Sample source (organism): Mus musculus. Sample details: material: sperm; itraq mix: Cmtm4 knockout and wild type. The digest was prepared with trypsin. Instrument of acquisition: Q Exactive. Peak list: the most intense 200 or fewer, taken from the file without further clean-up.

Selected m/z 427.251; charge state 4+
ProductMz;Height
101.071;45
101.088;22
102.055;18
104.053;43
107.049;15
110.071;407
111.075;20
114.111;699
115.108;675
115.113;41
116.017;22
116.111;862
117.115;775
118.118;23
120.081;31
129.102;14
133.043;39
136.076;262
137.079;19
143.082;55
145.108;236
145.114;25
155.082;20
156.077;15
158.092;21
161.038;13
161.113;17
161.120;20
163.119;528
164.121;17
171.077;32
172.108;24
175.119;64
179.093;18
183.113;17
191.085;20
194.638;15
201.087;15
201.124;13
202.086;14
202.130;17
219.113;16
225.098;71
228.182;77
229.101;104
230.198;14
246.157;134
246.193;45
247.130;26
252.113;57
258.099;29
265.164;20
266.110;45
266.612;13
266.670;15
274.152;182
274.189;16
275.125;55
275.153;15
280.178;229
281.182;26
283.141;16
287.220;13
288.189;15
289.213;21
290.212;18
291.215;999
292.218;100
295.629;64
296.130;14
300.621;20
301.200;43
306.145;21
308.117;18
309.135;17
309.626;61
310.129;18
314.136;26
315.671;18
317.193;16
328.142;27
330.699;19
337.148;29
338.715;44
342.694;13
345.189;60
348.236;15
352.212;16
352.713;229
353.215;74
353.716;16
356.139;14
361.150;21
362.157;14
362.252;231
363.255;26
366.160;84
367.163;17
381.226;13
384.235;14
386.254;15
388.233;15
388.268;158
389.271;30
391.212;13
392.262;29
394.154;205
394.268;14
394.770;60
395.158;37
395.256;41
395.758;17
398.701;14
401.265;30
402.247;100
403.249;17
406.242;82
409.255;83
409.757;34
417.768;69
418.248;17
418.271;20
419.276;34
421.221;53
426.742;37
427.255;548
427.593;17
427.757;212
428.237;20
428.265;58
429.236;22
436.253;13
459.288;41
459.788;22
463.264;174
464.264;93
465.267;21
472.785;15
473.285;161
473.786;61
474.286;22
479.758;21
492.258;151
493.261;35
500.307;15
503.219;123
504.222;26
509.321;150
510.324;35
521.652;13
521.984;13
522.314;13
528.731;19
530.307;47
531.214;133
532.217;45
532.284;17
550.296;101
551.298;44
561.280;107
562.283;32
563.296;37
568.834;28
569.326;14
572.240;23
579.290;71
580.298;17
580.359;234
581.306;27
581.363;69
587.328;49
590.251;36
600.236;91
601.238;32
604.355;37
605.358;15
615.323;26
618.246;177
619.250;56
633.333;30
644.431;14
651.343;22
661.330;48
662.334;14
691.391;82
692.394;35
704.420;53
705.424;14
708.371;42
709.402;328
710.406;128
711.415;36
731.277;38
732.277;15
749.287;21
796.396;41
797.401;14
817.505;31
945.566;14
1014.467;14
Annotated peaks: 291.215 y1 +K[iTRAQ4plex]; 388.268 y2 +P; 194.638 y2^2; 202.130 b1 +[iTRAQ4plex]-G; 288.189 b3^2 +K[iTRAQ4plex]T; 704.420 b4 +E; 352.713 b4^2; 817.505 b5 +I; 409.255 b5^2; 945.566 b6 +Q; 473.285 b6^2; 274.189 y1-17; 651.343 b9-17^2; 569.326 parent^3; 101.071 imm(Q); 102.055 imm(E); 133.043 imm(C(cam)); 145.108 cleaved tag; 114.111 reporter ion; 115.108 reporter ion; 115.113 reporter ion; 116.111 reporter ion; 117.115 reporter ion; 118.118 reporter ion+i; 292.218 y1+i; 353.215 b4^2+i; 353.716 b4^2+2i; 389.271 y2+i; 409.757 b5^2+i; 473.786 b6^2+i; 474.286 b6^2+2i; 705.424 b4+i
Candidate: [iTRAQ4plex]-GK[iTRAQ4plex]TEIQVNC[Carbamidomethyl]PK[iTRAQ4plex] (confidence 0.50); something else (confidence 0.50)
Measured neutral mass: 1704.975 Da